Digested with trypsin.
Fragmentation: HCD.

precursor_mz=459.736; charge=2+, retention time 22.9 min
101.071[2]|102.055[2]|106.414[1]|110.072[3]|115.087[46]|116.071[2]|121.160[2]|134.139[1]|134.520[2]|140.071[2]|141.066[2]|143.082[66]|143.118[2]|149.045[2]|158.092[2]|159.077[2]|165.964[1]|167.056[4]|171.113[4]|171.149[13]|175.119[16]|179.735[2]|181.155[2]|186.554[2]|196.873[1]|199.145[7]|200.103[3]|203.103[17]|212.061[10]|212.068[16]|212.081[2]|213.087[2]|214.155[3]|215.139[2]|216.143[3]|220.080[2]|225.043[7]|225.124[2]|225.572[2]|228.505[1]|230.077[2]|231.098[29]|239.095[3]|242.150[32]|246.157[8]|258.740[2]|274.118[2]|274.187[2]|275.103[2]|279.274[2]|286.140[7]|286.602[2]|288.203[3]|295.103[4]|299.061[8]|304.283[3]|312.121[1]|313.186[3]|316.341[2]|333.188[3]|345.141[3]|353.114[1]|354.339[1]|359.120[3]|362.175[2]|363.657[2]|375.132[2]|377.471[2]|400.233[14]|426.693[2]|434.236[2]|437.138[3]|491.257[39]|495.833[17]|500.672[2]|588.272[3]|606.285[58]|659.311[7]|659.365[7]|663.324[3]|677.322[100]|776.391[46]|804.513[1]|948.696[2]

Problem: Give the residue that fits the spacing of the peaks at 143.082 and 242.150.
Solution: Taking the difference yields 99.068, in agreement with valine (V), residue mass 99.068.

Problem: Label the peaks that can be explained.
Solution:
y1	175.12
y3	333.19
y4	434.24
y5	491.26
y6	606.29
y7	677.32
y8	776.39
b1	143.08
b2	242.15
b3	313.19
y1-NH3	158.09
y6-H2O	588.27
y7-H2O	659.31
a1	115.09
a2	214.16
internal GT-H2O	141.07
internal VA-CO	143.12
internal GT	159.08
internal VA	171.11
internal VAD	286.14
internal ADGT	345.14

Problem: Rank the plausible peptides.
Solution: (+43.01)-VVADGTGTR
Chance of being right: 0.99

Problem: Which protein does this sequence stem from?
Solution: Homeodomain-interacting protein kinase 1 (HIPK1, Q86Z02), residues 975 to 983.

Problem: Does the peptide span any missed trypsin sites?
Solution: No site was missed.